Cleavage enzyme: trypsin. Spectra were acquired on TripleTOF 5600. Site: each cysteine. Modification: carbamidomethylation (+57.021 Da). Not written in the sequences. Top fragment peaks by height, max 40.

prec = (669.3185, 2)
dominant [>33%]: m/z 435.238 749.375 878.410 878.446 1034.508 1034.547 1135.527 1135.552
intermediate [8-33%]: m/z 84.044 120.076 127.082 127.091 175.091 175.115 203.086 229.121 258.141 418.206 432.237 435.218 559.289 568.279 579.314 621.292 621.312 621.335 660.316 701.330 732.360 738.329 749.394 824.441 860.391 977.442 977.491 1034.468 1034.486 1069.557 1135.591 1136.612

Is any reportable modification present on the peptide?
No, there is none to report.

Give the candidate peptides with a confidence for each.
AMTGVEQWPYR
Confidence: 99%

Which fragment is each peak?
imm E-H2O (84.044); a2 (175.091); b2 (203.086); internal VE (229.121); y3-NH3 (418.206); y3 (435.238); y9^2 (568.279); y4 (621.312); p-H2O^2 (660.316); y5-NH3 (732.360); y5 (749.375); y6-H2O (860.391); y6 (878.410); y7 (977.491); y8 (1034.508); y9 (1135.552)

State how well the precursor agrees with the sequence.
m/z calculated: 669.3190. Resulting error: -0.7 ppm.